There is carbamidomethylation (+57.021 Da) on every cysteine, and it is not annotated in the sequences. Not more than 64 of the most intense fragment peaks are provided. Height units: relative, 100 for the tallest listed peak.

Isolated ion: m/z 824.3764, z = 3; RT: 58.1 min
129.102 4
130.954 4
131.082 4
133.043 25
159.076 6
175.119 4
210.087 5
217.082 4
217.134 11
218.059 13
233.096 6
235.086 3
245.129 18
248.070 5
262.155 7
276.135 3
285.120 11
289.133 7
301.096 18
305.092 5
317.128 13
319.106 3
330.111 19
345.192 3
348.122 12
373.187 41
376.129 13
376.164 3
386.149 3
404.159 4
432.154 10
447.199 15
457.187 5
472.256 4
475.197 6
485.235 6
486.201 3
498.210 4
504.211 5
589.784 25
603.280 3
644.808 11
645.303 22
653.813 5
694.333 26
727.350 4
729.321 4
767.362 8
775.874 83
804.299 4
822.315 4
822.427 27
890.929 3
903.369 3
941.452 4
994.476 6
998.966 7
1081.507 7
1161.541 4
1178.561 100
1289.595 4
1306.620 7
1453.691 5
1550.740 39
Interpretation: ASCGVDTMVPFQPSGDKPVYCR
ID confidence: high
Modified residues: only the fixed ones
Error: -0.2 ppm
Explained intensity: 91%
Cleavages seen: 17 of 21
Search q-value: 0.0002
Fragment ions: 1178.561 -> y10 | 775.874 -> y13++ | 373.187 -> internal-PFQ | 1550.740 -> y13 | 822.427 -> y6 | 694.333 -> y5 | 589.784 -> y10++ | 133.043 -> C(cam) immonium | 645.303 -> y11-NH3++ | 330.111 -> internal-DTM-H2O | 301.096 -> b3-H2O | 245.129 -> internal-PF | 447.199 -> a5 | 317.128 -> internal-CGV | 376.129 -> b4 | 218.059 -> internal-CG | 348.122 -> internal-DTM | 217.134 -> internal-PF-CO | 644.808 -> y11-H2O++ | 432.154 -> internal-CGVD | 767.362 -> y13-NH3++ | 1081.507 -> y9 | 1306.620 -> y11 | 998.966 -> y17++ | 475.197 -> b5 | 485.235 -> internal-PSGDK | 994.476 -> y8 | 159.076 -> b2 | 233.096 -> internal-TM | 1453.691 -> y12 | 457.187 -> b5-H2O | 305.092 -> internal-SCG | 653.813 -> y11++ | 248.070 -> internal-SC | 727.350 -> y12++ | 472.256 -> internal-VPFQ | 217.082 -> internal-DT | 804.299 -> b8-H2O | 498.210 -> y3 | 131.082 -> a2 | 1289.595 -> y11-NH3 | 404.159 -> internal-SCGV | 1161.541 -> y10-NH3 | 941.452 -> y16++ | 822.315 -> b8 | 175.119 -> y1 | 276.135 -> internal-FQ | 319.106 -> b3 | 890.929 -> y15++ | 903.369 -> b9-H2O

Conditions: Digestion of the proteins employed trypsin. Tandem mass spectra were obtained on Orbitrap Exploris 480 by means of HCD fragmentation.